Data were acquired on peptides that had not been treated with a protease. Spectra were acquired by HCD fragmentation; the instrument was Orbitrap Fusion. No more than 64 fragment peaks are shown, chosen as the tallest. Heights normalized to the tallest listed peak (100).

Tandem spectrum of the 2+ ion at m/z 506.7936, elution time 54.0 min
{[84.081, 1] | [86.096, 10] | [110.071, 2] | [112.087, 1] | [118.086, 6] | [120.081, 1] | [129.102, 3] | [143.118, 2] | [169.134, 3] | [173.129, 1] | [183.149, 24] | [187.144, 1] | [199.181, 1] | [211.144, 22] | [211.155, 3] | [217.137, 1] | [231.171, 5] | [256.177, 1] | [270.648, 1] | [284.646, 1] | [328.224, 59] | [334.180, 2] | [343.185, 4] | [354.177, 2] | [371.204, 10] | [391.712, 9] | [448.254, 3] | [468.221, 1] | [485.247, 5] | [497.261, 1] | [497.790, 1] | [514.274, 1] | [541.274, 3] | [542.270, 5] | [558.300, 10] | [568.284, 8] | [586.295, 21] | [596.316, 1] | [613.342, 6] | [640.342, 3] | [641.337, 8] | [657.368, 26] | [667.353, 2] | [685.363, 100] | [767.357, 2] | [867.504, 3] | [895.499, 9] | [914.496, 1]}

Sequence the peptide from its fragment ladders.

The precursor is at m/z 506.7936, its charge is 2+, and its neutral mass is 1011.573 Da.

The y ions, taken from the C-terminus, build up from water plus a proton (19.018):
y1 118.086: +99.068 = V
y2 231.171: +113.085 = L/I
y3 328.224: +97.053 = P
The last y ion falls 684.36 short of MH+, which corresponds to a gap (residues unknown)

With a proton (1.007) as the starting point, the b ladder from the N-terminus reads:
b2 256.177: +255.170 = perhaps R + V (order unknown)
b3 371.204: +115.027 = D
b4 485.247: +114.043 = N
b5 586.295: +101.048 = T
b6 685.363: +99.068 = V
b8 895.499: +210.136 = perhaps L/I + P (order unknown)
Going from the last b ion to the whole peptide (MH+ minus water): 99.07 = V

Combined: (255.170 Da)DNTVPLV. These steps give only the mass of each gap. L = Leu or Ile.

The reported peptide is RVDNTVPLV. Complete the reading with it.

The gap of 255.170 is RV, calculated 255.170.
Peptide mass: 1011.571 Da (calculated).

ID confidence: confident
Peak annotations: immonium L/I (86.096), immonium R-NH3 (112.087), y1 (118.086), internal-PL-CO (183.149), internal-PL (211.144), y2 (231.171), b2 (256.177), b5-H2O++ (284.646), y3 (328.224), b6-H2O++ (334.180), b6++ (343.185), b3-NH3 (354.177), b3 (371.204), b7++ (391.712), b8++ (448.254), b4-NH3 (468.221), b4 (485.247), parent-H2O++ (497.790), a5 (558.300), b5-H2O (568.284), b5 (586.295), a6 (657.368), b6-H2O (667.353), b6 (685.363), a8 (867.504), b8 (895.499)